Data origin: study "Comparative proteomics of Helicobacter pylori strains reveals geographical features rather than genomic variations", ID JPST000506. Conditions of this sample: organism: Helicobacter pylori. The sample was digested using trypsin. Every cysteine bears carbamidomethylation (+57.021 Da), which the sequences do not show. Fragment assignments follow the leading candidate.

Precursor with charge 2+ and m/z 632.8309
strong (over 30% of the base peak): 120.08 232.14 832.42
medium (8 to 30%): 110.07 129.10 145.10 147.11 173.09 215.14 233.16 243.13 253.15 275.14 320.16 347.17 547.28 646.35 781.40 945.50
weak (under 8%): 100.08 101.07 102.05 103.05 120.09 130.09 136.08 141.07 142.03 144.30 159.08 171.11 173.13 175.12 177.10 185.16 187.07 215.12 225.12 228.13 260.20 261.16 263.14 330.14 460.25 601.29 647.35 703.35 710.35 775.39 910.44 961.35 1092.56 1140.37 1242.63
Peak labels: 102.05 imm E, 120.08 imm F, 145.10 a2, 159.08 GE-CO internal, 171.11 LG internal, 173.09 b2, 175.12 y1, 187.07 GE internal, 232.14 y2, 233.16 FL-CO internal, 261.16 FL internal, 320.16 b3, 330.14 y3-NH3, 347.17 y3, 460.25 y4, 547.28 y5, 646.35 y6, 775.39 y7, 832.42 y8, 945.50 y9, 1092.56 y10
Proposed sequence: TAFLGEVSLN[Deamidated]GR (confidence 0.99)
Explained intensity: 71%
Bond coverage: 10 of 11
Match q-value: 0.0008
Organism: Helicobacter pylori
Neutral mass: 1263.647 Da
Residues the ladder does not order: T1-A2